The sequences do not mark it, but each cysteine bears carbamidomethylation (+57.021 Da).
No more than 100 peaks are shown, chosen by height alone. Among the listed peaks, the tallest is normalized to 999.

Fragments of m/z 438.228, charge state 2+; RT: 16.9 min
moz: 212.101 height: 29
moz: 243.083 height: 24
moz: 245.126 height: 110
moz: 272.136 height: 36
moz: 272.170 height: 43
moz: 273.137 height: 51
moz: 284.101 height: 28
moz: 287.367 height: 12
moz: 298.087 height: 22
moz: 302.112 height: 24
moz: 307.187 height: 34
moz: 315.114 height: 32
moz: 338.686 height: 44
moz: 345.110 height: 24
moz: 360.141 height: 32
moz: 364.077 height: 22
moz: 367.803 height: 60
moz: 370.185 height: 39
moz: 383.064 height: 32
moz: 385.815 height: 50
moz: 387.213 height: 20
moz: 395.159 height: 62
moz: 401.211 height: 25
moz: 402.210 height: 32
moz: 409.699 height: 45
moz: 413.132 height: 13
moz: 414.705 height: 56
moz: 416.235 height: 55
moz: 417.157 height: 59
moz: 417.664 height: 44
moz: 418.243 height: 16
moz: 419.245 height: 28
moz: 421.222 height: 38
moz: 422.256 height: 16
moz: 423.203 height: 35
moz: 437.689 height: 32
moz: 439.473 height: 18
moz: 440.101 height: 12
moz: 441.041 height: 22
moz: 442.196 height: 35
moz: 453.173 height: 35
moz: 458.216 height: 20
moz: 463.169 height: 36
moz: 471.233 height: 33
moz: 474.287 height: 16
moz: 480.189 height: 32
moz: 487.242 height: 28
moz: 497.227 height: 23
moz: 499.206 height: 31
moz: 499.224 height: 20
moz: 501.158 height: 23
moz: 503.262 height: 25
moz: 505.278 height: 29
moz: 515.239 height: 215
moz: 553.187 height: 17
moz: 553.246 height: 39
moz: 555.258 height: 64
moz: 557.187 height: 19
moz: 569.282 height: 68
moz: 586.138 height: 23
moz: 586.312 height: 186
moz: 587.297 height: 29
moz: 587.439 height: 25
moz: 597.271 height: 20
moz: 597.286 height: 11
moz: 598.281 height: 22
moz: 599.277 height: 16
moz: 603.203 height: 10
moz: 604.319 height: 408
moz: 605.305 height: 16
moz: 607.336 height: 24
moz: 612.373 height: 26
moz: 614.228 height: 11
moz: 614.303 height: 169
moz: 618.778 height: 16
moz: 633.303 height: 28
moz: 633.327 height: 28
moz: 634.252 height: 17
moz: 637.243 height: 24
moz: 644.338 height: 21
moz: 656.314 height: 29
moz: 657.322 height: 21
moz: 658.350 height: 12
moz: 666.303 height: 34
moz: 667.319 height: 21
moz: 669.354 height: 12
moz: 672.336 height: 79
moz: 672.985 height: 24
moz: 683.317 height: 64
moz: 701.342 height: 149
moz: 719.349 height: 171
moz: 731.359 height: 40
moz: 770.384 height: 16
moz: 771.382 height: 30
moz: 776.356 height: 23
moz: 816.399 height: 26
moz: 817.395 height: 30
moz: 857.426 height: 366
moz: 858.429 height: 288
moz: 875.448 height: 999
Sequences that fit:
* RDWGVSR (confidence 0.99)
Calculated monoisotopic mass: 874.4409 Da; Share of listed intensity explained: 46%; Bonds covered: 6 of 6; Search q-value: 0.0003; From protein: Leucine--tRNA ligase (leuS, B8GW27); Residues: 426-432; Observed mass: 874.441 Da; Termini: one end was not made by the enzyme; Order taken from the database: none
Explained peaks:
- 245.126: y2-NH3
- 272.136: b2
- 401.211: y4-NH3
- 418.243: y4
- 458.216: b3
- 487.242: a4
- 497.227: b4-H2O
- 515.239: b4
- 586.312: y5-H2O
- 587.297: y5-NH3
- 597.271: b5-NH3
- 604.319: y5
- 614.303: b5
- 683.317: b6-H2O
- 701.342: b6
- 719.349: y6
- 875.448: prec

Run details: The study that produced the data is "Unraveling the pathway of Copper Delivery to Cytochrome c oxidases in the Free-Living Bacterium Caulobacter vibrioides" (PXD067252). The sample originates from Caulobacter vibrioides NA1000. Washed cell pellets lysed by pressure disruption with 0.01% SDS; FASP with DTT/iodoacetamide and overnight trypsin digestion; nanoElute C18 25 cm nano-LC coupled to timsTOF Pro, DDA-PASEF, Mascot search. Conditions of this sample: strain: NA1000; material: whole cells. The digest was prepared with trypsin. The peptides were measured on timsTOF Pro.